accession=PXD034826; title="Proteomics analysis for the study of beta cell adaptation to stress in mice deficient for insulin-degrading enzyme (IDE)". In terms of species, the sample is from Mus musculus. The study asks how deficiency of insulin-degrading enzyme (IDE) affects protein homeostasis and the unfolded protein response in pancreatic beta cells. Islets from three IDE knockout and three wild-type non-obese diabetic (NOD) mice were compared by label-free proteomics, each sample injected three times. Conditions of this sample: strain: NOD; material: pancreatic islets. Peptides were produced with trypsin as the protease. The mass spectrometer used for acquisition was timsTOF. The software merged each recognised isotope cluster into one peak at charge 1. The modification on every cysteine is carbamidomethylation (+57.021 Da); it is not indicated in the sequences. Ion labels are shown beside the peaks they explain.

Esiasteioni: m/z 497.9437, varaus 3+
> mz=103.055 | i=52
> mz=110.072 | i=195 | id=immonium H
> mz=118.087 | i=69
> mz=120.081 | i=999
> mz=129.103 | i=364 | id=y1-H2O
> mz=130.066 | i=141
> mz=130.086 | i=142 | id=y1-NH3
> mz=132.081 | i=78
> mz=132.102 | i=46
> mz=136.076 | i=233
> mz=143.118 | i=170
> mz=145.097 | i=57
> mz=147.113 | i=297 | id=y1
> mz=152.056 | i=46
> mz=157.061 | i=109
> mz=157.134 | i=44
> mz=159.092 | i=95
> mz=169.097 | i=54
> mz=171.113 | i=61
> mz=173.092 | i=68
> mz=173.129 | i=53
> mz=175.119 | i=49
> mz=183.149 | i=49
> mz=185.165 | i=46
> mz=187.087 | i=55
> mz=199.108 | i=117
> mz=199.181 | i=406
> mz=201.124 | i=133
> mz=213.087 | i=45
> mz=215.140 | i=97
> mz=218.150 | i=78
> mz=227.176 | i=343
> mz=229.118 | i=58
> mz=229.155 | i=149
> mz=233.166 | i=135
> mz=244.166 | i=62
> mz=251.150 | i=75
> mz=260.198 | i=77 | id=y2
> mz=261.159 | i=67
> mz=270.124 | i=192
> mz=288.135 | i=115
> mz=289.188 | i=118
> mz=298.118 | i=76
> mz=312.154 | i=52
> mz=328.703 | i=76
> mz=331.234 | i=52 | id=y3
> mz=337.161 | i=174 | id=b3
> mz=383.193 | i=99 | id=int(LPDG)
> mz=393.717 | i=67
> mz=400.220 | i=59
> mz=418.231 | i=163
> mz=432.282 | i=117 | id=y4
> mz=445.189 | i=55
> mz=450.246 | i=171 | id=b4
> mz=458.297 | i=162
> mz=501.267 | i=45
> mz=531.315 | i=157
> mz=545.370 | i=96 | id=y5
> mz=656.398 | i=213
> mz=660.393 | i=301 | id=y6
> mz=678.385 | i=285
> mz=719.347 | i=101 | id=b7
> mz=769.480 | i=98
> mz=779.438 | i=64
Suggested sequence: AQHLPDGLDLTALK
ID confidence: firm, 99%
PTMs: none | Precursor mass error: -0.0 ppm | Bonds covered: 9 of 13 | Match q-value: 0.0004 | Protein match: von Willebrand factor A domain-containing protein 5B2 (Vwa5b2, Q3UR50) | Protein's organism: Mus musculus | Stretches of unproven order: A1-H3, P5-G7